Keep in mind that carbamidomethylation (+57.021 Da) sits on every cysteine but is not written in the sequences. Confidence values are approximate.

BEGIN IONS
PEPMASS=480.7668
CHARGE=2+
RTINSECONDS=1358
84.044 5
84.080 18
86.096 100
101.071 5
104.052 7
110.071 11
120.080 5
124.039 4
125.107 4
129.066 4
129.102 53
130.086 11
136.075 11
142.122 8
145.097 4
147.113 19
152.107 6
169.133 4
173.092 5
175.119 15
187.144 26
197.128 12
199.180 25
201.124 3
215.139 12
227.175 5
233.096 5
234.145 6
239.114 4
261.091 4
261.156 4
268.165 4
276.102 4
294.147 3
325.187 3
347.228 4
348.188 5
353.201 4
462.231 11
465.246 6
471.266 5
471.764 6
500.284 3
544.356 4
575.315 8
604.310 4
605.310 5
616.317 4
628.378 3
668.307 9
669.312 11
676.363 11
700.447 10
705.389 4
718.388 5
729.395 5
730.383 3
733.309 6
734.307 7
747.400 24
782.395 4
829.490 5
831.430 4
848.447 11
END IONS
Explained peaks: imm. L/I at 86.10 | imm. K-NH3 at 84.08 | y1 at 175.12 | y6 at 700.45 | imm. M at 104.05 | precursor-H2O^2+ at 471.76 | imm. Q at 101.07 | imm. E-H2O at 84.04 | y7 at 829.49 | a2 at 233.10 | b2 at 261.09 | y4 at 544.36
Likeliest peptide: MEGVQLKR, probability 90%
Mods: none
Molecular formula: C40H73N13O12S
Precursor error: -3.3 ppm
Bond coverage: 4 of 7
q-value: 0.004
Observed mass: 959.519 Da
Order taken from the database: G3-V4, Q5-K7
Probable second peptide in the scan: LTATLNSNK (2+), giving y1 at 147.11 | b2 at 215.14 | y2 at 261.16 | y3 at 348.19 | y4 at 462.23 | y5 at 575.32 | y6 at 676.36 | y7 at 747.40 | y8 at 848.45

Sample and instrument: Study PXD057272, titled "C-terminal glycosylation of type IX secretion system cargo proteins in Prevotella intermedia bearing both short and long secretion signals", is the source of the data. Taxonomy: Prevotella intermedia ATCC 25611 = DSM 20706. The sample: strain: ATCC 25611; medium: brain-heart infusion and tryptic soy broth with hemin, vitamin K and cysteine; time: 24 h growth. The digestion used trypsin. Spectra from Orbitrap Fusion Lumos.